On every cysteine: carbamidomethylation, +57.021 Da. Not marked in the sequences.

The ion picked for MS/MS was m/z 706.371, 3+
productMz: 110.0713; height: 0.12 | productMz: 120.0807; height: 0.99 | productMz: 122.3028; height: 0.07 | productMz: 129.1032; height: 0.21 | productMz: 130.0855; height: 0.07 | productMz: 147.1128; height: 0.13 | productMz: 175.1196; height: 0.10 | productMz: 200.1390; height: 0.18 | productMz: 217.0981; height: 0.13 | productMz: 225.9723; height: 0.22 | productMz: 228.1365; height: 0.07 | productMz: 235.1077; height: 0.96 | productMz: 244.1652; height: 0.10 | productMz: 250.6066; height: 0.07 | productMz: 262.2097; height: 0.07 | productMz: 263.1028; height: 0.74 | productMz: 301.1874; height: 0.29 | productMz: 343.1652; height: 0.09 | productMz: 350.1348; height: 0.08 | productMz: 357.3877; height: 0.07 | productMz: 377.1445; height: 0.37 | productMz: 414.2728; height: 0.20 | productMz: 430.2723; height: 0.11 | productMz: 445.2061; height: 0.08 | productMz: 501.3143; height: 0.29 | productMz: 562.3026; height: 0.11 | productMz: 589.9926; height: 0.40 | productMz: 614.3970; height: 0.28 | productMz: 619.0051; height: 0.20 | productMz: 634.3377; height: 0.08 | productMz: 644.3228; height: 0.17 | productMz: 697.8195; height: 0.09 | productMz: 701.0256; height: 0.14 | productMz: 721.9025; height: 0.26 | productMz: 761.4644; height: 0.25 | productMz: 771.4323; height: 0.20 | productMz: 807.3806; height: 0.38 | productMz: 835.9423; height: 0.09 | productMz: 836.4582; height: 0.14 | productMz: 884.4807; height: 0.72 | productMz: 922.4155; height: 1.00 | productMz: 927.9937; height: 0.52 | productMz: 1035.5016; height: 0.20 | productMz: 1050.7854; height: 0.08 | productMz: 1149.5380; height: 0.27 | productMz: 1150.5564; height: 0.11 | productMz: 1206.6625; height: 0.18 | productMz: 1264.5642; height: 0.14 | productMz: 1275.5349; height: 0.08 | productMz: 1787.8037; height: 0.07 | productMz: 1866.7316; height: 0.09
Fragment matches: 175.1196 [y1], 430.2723 [y4], 501.3143 [y5], 614.3970 [y6], 761.4644 [y7], 1206.6625 [y11], 721.9025 [y13++], 771.4323 [y14++], 835.9423 [y15++], 884.4807 [y16++], 589.9926 [y16+++], 927.9937 [y17++], 263.1028 [b2], 350.1348 [b3], 235.1077 [a2], 110.0713 [Imm-H], 120.0807 [Imm-F]
Hits: {"DFSPEVHVAMDKFLAALAR": "highly likely"}
Modified residues: none | Formula: C96H149N25O27S | Theoretical neutral mass: 2116.0775 Da | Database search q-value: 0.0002 | Protein: Alpha-type globin (SMAX5B_020868, A0EZW6) | Taxon: Scophthalmus maximus | Measured neutral mass: 2116.091 Da | Order not shown by the fragments: D1-F2, H7-V8, A9-K12, A16-A18

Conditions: The sample is from Scophthalmus maximus. Sample conditions: material: liver lipid droplets; time: 48 hours post-injection; treatment: PBS injection (control). Protease used: trypsin. Instrument: Q Exactive HF, HCD.